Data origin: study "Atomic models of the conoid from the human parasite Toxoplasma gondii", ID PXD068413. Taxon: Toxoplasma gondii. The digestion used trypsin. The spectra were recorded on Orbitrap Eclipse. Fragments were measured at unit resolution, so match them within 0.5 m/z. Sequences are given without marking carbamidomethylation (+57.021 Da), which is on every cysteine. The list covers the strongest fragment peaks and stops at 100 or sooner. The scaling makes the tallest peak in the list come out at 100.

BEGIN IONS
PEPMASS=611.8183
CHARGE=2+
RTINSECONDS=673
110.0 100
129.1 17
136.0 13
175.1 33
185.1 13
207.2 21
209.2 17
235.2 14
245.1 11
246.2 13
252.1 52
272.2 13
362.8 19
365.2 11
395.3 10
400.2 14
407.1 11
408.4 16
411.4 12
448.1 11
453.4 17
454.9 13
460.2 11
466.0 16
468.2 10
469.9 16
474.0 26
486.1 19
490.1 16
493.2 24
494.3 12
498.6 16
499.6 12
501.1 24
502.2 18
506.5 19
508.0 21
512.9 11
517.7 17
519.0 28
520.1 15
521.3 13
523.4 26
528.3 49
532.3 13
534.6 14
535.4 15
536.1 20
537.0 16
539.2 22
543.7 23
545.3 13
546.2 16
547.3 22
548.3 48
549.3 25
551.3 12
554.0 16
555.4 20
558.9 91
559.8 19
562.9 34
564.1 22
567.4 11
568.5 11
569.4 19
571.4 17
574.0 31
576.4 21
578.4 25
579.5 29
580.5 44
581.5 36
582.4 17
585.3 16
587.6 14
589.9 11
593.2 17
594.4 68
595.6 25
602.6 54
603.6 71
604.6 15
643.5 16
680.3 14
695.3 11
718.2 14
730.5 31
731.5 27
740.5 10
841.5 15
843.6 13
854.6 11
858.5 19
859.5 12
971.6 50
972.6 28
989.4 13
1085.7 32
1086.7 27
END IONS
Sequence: HNLQSPENKR
Est. probability: 0.99
Chemical formula: C50H83N19O17
Calculated mass: 1221.6214 Da
Precursor mass error: +0.5 ppm
Intensity explained: 20%
Protein match: DNA topoisomerase domain-containing protein (TGME49_273930, A0A125YLD3)
Residues: 206-215
Taxon: Toxoplasma gondii
Precursor neutral mass: 1221.622 Da
Order not fixed by the main ion series: P6-K9
Marked peaks: 602.6 (precursor-H2O^2+), 252.1 (b(2)), 971.6 (y(8)), 580.5 (b(5)), 175.1 (y(1)), 1085.7 (y(9)), 730.5 (y(6)), 972.6 (y(8) isotope), 1086.7 (y(9) isotope), 493.2 (b(4)), 858.5 (y(7)), 643.5 (y(5)), 235.2 (b(2)-NH3), 859.5 (y(7) isotope), 365.2 (b(3))